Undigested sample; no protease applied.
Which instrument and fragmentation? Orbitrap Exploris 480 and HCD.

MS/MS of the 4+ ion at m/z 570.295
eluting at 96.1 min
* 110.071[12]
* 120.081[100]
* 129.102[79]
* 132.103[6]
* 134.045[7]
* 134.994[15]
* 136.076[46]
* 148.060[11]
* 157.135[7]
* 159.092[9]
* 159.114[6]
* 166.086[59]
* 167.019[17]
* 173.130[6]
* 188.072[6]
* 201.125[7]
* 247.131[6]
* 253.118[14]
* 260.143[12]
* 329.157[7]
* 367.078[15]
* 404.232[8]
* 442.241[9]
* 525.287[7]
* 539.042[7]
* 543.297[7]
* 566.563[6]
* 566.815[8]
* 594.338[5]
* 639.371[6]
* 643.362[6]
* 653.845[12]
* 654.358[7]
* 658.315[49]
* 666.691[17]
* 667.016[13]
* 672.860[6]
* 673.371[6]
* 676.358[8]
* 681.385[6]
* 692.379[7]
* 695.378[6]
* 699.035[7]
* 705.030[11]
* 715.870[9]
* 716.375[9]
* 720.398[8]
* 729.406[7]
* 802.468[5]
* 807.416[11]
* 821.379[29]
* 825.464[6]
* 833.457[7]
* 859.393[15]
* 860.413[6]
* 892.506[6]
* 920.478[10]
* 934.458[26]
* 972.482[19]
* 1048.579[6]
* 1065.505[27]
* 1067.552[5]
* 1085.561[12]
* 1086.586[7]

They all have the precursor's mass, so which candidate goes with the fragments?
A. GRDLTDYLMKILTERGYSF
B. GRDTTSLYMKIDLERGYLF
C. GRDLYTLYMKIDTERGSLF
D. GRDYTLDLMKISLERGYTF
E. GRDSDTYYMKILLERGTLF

A, GRDLTDYLMKILTERGYSF. Compare the matched b and y ions: 14 for A, 4 for B, 4 for C, 11 for D and 3 for E.

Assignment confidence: 0.99
Assigned peaks: 120.081 [immonium F] | 136.076 [immonium Y] | 166.086 [y1] | 253.118 [y2] | 260.143 [int. MK] | 329.157 [b3] | 442.241 [b4] | 653.845 [b11^2] | 658.315 [b6] | 672.860 [y11^2] | 705.030 [b18^3] | 821.379 [b7] | 859.393 [y7] | 934.458 [b8] | 972.482 [y8] | 1065.505 [b9] | 1067.552 [y9-H2O] | 1085.561 [y9]